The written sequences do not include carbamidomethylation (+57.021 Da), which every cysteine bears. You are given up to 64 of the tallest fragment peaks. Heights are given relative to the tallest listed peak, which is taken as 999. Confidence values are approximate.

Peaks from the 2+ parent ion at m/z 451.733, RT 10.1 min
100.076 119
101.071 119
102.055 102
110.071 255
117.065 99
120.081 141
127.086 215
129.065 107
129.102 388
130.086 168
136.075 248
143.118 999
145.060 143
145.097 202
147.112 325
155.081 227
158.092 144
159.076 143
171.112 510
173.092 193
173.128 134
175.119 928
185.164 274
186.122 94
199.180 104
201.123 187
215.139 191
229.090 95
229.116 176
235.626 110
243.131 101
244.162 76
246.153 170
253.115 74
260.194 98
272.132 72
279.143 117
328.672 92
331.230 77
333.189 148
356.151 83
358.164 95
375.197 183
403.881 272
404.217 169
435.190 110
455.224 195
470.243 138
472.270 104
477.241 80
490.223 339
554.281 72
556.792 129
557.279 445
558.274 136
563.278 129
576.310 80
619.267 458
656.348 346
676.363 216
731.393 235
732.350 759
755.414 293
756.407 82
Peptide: AVLEDEAR
Posterior probability: 99%
Competing matches: none found
Mods: none; Backbone bonds with an ion: 6 of 7; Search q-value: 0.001
Identified fragments:
y1	175.12
y2	246.15
y3	375.20
y4	490.22
y5	619.27
y6	732.35
b2	171.11
y1-NH3	158.09
y6-NH3²⁺	358.16
a2	143.12
immonium E	102.06
Probably mixed in: SGPGSNVVVSHASR (3+), giving b2 145.06, y3 333.19, y4 470.24, y5 557.28, y6 656.35, y7 755.41

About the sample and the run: The material is from Arabidopsis thaliana. Recorded for this sample: material: anthers; time: flower stage 12-15; genotype: wild type; extract: anti-FLAG immunoprecipitation. Peptides were generated by digestion with trypsin. Mass spectrometer: LTQ. Fragmentation method: HCD.